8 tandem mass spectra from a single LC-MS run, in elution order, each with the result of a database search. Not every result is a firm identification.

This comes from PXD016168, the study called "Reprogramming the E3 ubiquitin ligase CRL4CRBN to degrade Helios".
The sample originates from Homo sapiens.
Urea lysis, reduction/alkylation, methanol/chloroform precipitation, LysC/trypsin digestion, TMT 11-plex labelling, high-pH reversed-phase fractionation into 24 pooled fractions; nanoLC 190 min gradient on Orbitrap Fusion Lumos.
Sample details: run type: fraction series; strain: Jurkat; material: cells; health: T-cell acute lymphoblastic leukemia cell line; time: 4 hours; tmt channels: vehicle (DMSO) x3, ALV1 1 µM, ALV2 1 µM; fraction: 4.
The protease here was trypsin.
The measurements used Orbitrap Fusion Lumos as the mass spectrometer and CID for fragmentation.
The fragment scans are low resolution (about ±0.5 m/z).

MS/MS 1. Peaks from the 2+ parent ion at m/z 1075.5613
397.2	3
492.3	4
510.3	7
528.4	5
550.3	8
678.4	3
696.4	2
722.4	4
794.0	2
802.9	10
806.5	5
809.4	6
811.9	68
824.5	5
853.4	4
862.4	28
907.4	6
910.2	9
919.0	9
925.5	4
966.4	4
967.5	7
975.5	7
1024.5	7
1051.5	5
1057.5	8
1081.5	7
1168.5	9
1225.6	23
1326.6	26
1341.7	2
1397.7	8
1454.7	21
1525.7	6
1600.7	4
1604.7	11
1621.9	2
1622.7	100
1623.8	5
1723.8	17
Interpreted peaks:
550.3  y3
722.4  y5
809.4  y6
967.5  y8
1024.5  y9
1081.5  y10
1168.5  y11
1225.6  y12
1326.6  y13
1397.7  y14
1454.7  y15
1525.7  y16
1622.7  y17
811.9  y17²⁺
1723.8  y18
862.4  y18²⁺
919.0  y19²⁺
975.5  y20²⁺
528.4  b5
696.4  b7
824.5  b9
925.5  b10
1341.7  b16
1600.7  b19
802.9  y17-H2O²⁺
853.4  y18-H2O²⁺
910.2  y19-H2O²⁺
966.4  y20-H2O²⁺
510.3  b5-H2O
678.4  b7-H2O
806.5  b9-H2O
907.4  b10-H2O
1051.5  b12-H2O
1623.8  y17+i
ID: VTLLTPAGATGSGGGTSGDSSK(tmt) 99%

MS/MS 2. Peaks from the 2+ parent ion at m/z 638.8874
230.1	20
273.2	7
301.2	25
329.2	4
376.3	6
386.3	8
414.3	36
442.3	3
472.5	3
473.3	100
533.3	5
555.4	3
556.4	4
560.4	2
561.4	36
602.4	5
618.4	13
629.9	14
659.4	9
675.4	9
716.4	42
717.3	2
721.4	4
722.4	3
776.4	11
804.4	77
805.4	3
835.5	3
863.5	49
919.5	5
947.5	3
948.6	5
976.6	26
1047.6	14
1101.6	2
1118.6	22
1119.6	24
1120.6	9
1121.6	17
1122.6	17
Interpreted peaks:
376.3  y1
473.3  y2
602.4  y3
659.4  y4
716.4  y5
863.5  y6
976.6  y7
301.2  b1
414.3  b2
561.4  b3
618.4  b4
675.4  b5
804.4  b6
273.2  a1
386.3  a2
533.3  a3
776.4  a6
629.9  parent-H2O²⁺
717.3  y5+i
805.4  b6+i
ID: (tmt)-ALFGGEPK(tmt) 99%

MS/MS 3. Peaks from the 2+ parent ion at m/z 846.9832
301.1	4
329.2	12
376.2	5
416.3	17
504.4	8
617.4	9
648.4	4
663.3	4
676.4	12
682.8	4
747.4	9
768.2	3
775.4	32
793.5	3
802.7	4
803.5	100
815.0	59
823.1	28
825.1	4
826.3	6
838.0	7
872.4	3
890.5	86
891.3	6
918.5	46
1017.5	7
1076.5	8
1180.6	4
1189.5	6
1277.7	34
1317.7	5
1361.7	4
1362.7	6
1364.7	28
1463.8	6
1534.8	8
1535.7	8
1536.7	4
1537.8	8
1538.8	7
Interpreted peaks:
376.2  y1
504.4  y2
617.4  y3
803.5  y5
918.5  y6
1017.5  y7
1180.6  y8
1277.7  y9
1364.7  y10
682.8  y10²⁺
329.2  b1
416.3  b2
676.4  b4
775.4  b5
890.5  b6
1076.5  b8
1189.5  b9
1317.7  b10
872.4  b6-H2O
301.1  a1
648.4  a4
747.4  a5
838.0  parent-H2O²⁺
ID: (tmt)-VSPYVN(deam)GEIQK(tmt) 99%

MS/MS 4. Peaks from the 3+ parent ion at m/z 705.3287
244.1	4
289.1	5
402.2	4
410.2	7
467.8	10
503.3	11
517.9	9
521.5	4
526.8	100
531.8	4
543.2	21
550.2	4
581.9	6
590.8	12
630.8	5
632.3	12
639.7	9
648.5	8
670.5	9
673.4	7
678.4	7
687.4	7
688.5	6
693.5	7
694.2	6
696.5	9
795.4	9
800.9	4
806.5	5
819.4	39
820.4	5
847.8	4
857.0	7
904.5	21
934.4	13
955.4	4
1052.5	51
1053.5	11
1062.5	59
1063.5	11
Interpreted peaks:
289.1  y2
402.2  y3
503.3  y4
632.3  y5
795.4  y6
955.4  y7
1052.5  y8
526.8  y8²⁺
590.8  y9²⁺
648.5  y10²⁺
543.2  b3
819.4  b5
934.4  b6
467.8  b6²⁺
1062.5  b7
531.8  b7²⁺
806.5  b11²⁺
857.0  b12²⁺
517.9  y8-H2O²⁺
581.9  y9-H2O²⁺
904.5  b13-H2O²⁺
678.4  a4
820.4  b5+i
1053.5  y8+i
1063.5  b7+i
ID: (tmt)-TD(-h2o)DYLDQPC(cam)YETINR 35%; alternatively (tmt)-TDD(-h2o)YLDQPC(cam)YETINR 35%; alternatively (tmt)-T(-h2o)DDYLDQPC(cam)YETINR 20%

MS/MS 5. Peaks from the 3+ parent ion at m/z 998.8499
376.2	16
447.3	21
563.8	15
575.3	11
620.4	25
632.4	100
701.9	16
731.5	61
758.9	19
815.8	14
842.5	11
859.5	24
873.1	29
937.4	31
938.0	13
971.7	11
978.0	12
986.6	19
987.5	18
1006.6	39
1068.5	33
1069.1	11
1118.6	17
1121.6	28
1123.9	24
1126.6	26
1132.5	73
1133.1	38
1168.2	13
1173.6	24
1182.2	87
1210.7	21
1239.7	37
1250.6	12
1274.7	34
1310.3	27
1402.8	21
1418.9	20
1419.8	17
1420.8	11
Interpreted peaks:
376.2  y1
447.3  y2
575.3  y3
632.4  y4
731.5  y5
859.5  y6
1006.6  y7
1121.6  y8
1250.6  y9
1126.6  b8
563.8  b8²⁺
1239.7  b9
620.4  b9²⁺
1402.8  b10
701.9  b10²⁺
758.9  b11²⁺
815.8  b12²⁺
873.1  b13²⁺
937.4  b14²⁺
1068.5  b16²⁺
1132.5  b17²⁺
1182.2  b18²⁺
1210.7  b19²⁺
1274.7  b20²⁺
1310.3  b21²⁺
842.5  y6-NH3
ID: (tmt)-TS(fo)RPENAIIYNNNEDFQVGQAK(tmt) 50%; alternatively (tmt)-T(fo)SRPENAIIYNNNEDFQVGQAK(tmt) 25%; alternatively another sequence or form 25%

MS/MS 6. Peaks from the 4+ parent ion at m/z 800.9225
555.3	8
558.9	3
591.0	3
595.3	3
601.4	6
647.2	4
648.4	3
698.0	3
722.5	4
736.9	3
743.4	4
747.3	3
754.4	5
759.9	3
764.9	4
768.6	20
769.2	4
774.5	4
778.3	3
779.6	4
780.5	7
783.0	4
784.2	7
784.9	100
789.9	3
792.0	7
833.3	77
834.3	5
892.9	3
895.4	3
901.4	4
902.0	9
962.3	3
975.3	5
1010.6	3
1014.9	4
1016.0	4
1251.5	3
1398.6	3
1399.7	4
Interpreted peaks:
784.9  y12²⁺
833.3  y13²⁺
902.0  y14²⁺
975.3  y15²⁺
1010.6  y16²⁺
555.3  b8²⁺
1251.5  b10
1398.6  b11
768.6  b12²⁺
ID: (tmt)-SVMTGEQM(ox)AAFHPSSTPNPLERPIK(tmt) as its M+1 isotope 85%; alternatively another sequence or form 15%

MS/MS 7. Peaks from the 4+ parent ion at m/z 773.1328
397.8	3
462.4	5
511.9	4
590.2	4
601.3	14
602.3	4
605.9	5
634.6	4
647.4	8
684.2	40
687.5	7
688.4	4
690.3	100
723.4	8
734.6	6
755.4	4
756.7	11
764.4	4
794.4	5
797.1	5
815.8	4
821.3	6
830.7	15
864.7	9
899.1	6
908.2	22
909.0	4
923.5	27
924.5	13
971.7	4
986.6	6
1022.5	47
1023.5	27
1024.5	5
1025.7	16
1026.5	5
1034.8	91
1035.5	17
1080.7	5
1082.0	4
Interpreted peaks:
601.3  y3
986.6  y6
864.7  y13²⁺
908.2  y14²⁺
1034.8  y17²⁺
690.3  y17³⁺
723.4  y18³⁺
590.2  b3
647.4  b4
794.4  b5
923.5  b6
1022.5  b7
830.7  b21³⁺
1025.7  y17-H2O²⁺
602.3  y3+i
924.5  b6+i
1023.5  b7+i
ID: (tmt)-QTMGFEVPGVSSEEN(deam)GHSFHTPQK(tmt) 90%

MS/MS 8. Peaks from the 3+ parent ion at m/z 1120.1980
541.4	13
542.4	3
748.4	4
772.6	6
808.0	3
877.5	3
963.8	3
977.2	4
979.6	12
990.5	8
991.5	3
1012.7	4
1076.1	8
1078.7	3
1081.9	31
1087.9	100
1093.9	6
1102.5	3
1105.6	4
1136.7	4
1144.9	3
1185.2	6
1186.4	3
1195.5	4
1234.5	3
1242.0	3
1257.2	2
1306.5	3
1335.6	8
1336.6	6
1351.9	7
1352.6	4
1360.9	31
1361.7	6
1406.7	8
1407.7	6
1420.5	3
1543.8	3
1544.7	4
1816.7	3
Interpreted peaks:
748.4  y5
877.5  y6
990.5  y7
1105.6  y8
1234.5  y9
1335.6  y10
1406.7  y11
1543.8  y12
772.6  y12²⁺
979.6  y16²⁺
1360.9  y24²⁺
1012.7  b17²⁺
1185.2  b20²⁺
1242.0  b21²⁺
1306.5  b22²⁺
541.4  b3-H3PO4
1078.7  b19-H3PO4²⁺
1257.2  b22-H3PO4²⁺
1087.9  parent-H3PO4³⁺
542.4  b3-H3PO4+i
991.5  y7+i
1336.6  y10+i
1407.7  y11+i
ID: (tmt)-LES(ph)PSFTGTGDTEIAHATEDLENNGSK(tmt) 85%; alternatively another sequence or form 15%